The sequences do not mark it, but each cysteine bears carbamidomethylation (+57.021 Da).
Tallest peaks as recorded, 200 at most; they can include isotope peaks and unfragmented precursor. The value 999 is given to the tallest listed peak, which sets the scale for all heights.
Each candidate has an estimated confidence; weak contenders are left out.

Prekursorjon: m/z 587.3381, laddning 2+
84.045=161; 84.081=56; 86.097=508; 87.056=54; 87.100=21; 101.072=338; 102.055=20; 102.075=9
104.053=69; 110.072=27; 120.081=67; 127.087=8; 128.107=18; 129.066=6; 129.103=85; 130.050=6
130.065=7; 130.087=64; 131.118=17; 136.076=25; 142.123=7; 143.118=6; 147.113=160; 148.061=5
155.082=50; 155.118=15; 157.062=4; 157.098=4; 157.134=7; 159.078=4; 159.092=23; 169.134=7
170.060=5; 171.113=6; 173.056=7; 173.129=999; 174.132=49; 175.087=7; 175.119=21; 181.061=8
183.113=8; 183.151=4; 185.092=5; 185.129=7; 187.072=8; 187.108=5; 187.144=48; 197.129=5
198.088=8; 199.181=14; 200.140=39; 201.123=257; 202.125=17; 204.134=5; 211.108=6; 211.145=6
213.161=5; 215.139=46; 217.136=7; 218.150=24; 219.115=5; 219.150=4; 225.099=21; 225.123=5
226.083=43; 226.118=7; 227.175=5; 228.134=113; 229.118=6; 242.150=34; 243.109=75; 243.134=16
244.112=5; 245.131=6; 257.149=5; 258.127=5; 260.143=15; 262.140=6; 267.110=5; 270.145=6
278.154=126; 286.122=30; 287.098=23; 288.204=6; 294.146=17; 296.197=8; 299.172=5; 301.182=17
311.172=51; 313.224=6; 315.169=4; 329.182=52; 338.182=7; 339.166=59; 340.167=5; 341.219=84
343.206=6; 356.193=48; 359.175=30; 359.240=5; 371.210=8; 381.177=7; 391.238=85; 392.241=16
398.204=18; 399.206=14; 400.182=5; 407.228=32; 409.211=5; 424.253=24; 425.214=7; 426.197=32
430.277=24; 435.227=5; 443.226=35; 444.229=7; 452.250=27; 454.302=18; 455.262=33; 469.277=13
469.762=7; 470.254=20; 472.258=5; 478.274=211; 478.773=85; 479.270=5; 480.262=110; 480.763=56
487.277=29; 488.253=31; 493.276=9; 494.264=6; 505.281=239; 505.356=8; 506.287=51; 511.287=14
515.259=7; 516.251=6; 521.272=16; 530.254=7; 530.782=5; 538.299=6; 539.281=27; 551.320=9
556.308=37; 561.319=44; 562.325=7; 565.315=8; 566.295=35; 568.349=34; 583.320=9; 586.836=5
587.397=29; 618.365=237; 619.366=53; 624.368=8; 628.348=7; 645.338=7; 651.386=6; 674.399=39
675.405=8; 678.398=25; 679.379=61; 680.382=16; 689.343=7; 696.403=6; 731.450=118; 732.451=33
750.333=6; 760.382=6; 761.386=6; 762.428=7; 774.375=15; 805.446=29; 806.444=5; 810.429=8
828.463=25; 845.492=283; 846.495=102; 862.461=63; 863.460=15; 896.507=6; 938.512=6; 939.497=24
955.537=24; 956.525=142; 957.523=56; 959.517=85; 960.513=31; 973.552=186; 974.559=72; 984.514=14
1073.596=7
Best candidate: SLQNLINLMK
Posterior probability: 0.99
Other candidates: none found
Mods: none
Calculated monoisotopic mass: 1172.6587 Da
Explained intensity: 70%
Backbone bonds with an ion: 8 of 9
Measured neutral mass: 1172.662 Da
Stretches of unproven order: S1-L2
Explained peaks: 84.045 (immonium Q-NH3), 84.081 (immonium K-NH3), 86.097 (immonium L/I), 87.056 (immonium N), 87.100 (immonium L/I isotope), 101.072 (immonium Q), 102.075 (immonium Q isotope), 104.053 (immonium M), 129.103 (y1-H2O), 130.087 (y1-NH3), 147.113 (y1), 173.129 (a2), 174.132 (a2 isotope), 183.113 (b2-H2O), 199.181 (internal LI-CO), 200.140 (internal NL-CO), 201.123 (b2), 202.125 (b2 isotope), 217.136 (internal LM-CO), 227.175 (internal LI), 228.134 (internal NL), 242.150 (internal LQ), 243.109 (internal QN), 244.112 (internal QN isotope), 245.131 (internal LM), 260.143 (y2-H2O), 278.154 (y2), 311.172 (b3-H2O), 329.182 (b3), 341.219 (internal NLI), 356.193 (internal LQN), 359.175 (internal NLM), 391.238 (y3), 392.241 (y3 isotope), 425.214 (b4-H2O), 426.197 (b4-NH3), 443.226 (b4), 444.229 (b4 isotope), 454.302 (internal LINL), 455.262 (internal NLIN), 469.277 (internal LQNL), 472.258 (internal INLM), 487.277 (y8++), 488.253 (y4-NH3), 505.281 (y4), 506.287 (y4 isotope), 538.299 (b5-H2O), 539.281 (b5-NH3), 556.308 (b5), 618.365 (y5), 619.366 (y5 isotope), 651.386 (b6-H2O), 731.450 (y6), 732.451 (y6 isotope), 828.463 (y7-NH3), 845.492 (y7), 846.495 (y7 isotope), 956.525 (y8-NH3), 957.523 (y8-NH3 isotope), 973.552 (y8), 974.559 (y8 isotope)
Likely also present: ITPGMLMAALR (2+, m/z 587.33): 175.119 (y1), 215.139 (b2), 288.204 (y2), 359.240 (y3), 430.277 (y4), 561.319 (y5), 674.399 (y6), 805.446 (y7), 862.461 (y8), 959.517 (y9)

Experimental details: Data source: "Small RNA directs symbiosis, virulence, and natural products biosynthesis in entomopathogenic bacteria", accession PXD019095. This sample is of Photorhabdus laumondii origin. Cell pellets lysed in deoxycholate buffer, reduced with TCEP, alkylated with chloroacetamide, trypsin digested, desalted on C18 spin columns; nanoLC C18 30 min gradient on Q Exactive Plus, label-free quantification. Proteolysis: trypsin.